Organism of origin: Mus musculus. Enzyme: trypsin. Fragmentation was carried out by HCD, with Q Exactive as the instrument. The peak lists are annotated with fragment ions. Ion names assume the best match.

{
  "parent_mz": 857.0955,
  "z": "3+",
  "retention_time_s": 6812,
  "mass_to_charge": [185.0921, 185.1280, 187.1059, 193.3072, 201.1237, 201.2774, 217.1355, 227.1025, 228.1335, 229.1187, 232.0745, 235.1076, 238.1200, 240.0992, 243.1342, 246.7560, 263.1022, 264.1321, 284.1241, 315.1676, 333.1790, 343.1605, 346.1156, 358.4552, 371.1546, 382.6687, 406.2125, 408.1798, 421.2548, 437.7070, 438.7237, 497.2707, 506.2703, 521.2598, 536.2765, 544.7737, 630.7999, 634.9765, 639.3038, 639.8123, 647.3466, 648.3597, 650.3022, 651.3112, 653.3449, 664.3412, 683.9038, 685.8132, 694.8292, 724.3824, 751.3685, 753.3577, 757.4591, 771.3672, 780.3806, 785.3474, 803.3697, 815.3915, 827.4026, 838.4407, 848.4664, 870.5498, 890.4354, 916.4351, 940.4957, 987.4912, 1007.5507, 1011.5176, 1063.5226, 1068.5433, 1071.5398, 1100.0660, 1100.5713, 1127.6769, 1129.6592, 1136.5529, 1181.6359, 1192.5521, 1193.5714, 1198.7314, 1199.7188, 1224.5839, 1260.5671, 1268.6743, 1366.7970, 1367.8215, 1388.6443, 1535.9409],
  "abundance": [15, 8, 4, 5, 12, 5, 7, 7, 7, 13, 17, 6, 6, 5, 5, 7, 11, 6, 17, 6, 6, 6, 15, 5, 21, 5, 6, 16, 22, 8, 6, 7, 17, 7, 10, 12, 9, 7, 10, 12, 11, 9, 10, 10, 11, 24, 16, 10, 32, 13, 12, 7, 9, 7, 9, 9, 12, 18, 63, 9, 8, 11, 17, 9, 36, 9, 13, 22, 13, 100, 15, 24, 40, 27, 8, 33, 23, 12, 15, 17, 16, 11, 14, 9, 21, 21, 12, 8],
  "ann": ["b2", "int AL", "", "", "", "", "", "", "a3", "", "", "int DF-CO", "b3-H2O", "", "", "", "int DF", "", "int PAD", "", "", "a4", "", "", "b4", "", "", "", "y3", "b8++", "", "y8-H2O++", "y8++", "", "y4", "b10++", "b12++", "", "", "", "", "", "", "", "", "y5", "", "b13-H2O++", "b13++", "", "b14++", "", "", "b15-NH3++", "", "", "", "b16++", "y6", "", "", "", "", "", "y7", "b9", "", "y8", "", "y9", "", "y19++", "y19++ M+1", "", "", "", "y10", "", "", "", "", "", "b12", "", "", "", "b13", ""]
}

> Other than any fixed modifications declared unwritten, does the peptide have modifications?
No modifications to list.

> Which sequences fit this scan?
#1 SPADPSRYITGDQLGALYQDFVR 99%

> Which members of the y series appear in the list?
y3, y4, y5, y6, y7, y8, y9, y10 and y19.

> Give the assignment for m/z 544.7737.
Assignment for m/z 544.7737: b10++, i.e. the first 10 residues (SPADPSRYIT), charge 2+.

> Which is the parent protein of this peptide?
Gamma-enolase (Eno2, P17183), residues 263 to 285.

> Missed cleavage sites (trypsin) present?
The sequence shows 1: after R7.